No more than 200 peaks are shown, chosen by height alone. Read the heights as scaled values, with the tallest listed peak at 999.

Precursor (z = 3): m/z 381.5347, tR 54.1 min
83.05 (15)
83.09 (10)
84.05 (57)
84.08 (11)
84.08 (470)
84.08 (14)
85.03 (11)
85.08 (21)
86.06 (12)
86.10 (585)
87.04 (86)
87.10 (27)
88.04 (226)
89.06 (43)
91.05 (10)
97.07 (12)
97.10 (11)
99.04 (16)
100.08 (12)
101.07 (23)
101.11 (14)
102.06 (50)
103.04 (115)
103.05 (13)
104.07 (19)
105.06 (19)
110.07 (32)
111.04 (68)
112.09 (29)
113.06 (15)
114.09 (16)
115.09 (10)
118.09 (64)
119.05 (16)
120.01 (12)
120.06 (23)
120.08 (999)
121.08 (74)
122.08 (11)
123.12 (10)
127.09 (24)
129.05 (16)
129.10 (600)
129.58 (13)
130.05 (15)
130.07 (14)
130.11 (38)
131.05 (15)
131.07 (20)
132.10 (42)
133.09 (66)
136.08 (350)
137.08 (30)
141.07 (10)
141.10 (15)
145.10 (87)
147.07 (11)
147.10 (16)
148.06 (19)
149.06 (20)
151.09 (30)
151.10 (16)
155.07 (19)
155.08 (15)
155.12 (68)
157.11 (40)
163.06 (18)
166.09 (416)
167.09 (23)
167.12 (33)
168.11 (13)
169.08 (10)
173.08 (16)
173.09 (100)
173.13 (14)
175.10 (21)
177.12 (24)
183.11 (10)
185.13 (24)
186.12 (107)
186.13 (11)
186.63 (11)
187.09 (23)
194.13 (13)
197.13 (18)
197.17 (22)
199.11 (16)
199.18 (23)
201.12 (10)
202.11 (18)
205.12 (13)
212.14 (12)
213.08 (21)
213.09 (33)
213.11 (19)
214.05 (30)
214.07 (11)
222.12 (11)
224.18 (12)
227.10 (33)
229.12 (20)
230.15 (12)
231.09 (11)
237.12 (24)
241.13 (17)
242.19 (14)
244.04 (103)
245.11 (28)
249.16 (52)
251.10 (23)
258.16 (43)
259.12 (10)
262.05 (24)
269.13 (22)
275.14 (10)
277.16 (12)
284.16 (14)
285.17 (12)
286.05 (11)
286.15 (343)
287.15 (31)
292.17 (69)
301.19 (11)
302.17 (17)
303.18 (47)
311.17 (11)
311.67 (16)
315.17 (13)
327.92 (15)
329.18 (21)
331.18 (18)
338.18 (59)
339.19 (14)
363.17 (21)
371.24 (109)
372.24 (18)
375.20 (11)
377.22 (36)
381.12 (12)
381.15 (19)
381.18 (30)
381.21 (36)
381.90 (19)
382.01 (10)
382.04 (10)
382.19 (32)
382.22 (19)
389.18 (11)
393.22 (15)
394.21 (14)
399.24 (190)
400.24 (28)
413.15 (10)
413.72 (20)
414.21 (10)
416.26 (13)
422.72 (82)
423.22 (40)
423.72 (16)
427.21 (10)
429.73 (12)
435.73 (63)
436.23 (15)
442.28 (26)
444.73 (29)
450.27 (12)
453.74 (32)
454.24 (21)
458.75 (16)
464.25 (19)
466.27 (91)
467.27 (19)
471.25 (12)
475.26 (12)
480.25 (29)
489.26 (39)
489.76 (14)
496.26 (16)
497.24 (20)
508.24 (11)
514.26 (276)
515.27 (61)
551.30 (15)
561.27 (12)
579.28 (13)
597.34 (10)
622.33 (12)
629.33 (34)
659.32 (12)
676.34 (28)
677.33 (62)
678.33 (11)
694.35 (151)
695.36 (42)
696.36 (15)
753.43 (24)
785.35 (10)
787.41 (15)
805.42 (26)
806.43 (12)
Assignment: REIDYKTAF [0.99]
Theoretical neutral mass: 1141.5768 Da; Mass error: +4.8 ppm; Intensity explained: 57%; Bond coverage: 7 of 8; Protein match: Integrator complex subunit 8 (INTS8, Q75QN2); Position in protein: 905-913; Taxon: Homo sapiens; Precursor neutral mass: 1141.582 Da
Fragment matches: 120.08 F immonium, 86.10 L/I immonium, 84.08 K-17 immonium, 166.09 y(1), 136.08 Y immonium, 286.15 b(2), 514.26 b(4), 88.04 D immonium, 399.24 b(3), 371.24 a(3), 173.09 int. TA, 466.27 y(4), 145.10 int. TA-28, 121.08 F immonium iso1, 292.17 int. YK, 677.33 b(5), 515.27 b(4) iso1, 84.05 E-18 immonium, 102.06 E immonium, 258.16 a(2), 489.26 b(8)^2, 629.33 y(5), 453.74 b(7)^2, 287.15 b(2) iso1, 137.08 Y immonium iso1, 112.09 R-17 immonium, 480.25 b(8)-18^2, 444.73 b(7)-18^2, 400.24 b(3) iso1, 87.10 L/I immonium iso1, 805.42 b(6), 237.12 y(2), 167.09 y(1) iso1, 269.13 b(2)-17, 454.24 b(7)^2 iso1, 85.08 K-17 immonium iso1, 229.12 int. ID, 497.24 b(4)-17, 467.27 y(4) iso1, 464.25 int. YKTA, 372.24 a(3) iso1, 496.26 b(4)-18, 155.08 int. TA-18, 787.41 b(6)-18, 394.21 b(6)-18^2, 489.76 b(8)^2 iso1, 101.11 K immonium, 315.17 y(5)^2, 806.43 b(6) iso1, 659.32 b(5)-18, 212.14 int. KT-18, 230.15 int. KT, 678.33 b(5) iso1, 508.24 int. DYKT, 301.19 int. KTA, 201.12 int. ID-28

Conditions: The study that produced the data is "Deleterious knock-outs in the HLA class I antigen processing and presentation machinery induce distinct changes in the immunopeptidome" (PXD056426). The sample was obtained from Homo sapiens. Enzyme: none (no digestion step). Spectra were acquired by HCD fragmentation; the instrument was Q Exactive HF.